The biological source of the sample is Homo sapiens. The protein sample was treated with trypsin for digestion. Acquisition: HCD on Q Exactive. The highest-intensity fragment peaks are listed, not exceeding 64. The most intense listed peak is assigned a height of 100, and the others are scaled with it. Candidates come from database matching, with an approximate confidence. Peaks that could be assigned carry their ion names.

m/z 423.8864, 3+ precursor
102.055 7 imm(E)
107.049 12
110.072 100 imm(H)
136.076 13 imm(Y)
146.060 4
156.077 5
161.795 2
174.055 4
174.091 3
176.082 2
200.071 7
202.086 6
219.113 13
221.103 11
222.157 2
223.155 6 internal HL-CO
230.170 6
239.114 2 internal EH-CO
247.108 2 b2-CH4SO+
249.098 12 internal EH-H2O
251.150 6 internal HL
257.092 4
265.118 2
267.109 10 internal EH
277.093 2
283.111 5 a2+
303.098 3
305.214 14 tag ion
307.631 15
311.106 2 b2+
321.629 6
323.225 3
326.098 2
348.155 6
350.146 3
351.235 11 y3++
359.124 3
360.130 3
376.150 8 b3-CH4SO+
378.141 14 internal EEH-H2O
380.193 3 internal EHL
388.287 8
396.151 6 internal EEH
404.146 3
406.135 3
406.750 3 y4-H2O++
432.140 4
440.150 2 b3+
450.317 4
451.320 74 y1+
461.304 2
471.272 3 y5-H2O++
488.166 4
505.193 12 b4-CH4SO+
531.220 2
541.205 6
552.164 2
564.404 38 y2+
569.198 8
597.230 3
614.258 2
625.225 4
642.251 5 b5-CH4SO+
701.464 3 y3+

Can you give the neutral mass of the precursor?
Neutral mass: 1268.637 Da; formula: (m/z − 1.00728) × 3.

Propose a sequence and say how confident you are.
M(ox)YEEHLK(tmtpro)
How sure: high, 95%
Alternatives: n/a

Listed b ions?
b2 and b3.

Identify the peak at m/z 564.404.
Peak m/z 564.404 -> y2+: the last 2 residues (LK), charge 1+.

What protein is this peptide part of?
Enhancer of rudimentary homolog (ERH, P84090), residues 35 to 41.